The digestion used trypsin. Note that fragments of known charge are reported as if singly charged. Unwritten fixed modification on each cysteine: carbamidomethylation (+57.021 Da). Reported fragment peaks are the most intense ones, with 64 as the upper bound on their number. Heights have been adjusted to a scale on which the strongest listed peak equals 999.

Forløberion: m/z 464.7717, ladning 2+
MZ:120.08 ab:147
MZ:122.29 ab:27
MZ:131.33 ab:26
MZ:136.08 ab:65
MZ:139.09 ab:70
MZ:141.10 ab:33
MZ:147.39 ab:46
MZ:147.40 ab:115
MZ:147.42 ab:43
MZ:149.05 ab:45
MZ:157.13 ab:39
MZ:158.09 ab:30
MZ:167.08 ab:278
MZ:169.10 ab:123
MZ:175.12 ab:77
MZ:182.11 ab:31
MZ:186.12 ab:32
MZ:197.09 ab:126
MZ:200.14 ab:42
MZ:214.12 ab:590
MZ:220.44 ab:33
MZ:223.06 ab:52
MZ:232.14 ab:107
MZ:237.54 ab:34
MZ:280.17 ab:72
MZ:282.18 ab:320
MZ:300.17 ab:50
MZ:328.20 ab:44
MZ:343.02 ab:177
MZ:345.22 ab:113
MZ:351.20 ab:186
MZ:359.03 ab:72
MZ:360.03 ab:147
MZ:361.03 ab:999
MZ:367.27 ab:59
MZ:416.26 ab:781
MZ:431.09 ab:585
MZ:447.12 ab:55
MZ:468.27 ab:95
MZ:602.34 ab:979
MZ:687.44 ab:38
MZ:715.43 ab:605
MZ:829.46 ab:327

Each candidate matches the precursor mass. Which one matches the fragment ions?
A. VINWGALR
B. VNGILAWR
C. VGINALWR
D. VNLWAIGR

D - VNLWAIGR.

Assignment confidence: 0.99
Peak assignments: {"175.12": "y1", "232.14": "y2", "345.22": "y3", "416.26": "y4", "602.34": "y5", "715.43": "y6", "829.46": "y7", "214.12": "b2", "158.09": "y1-NH3", "328.20": "y3-NH3", "197.09": "b2-NH3", "186.12": "a2", "300.17": "int. LW"}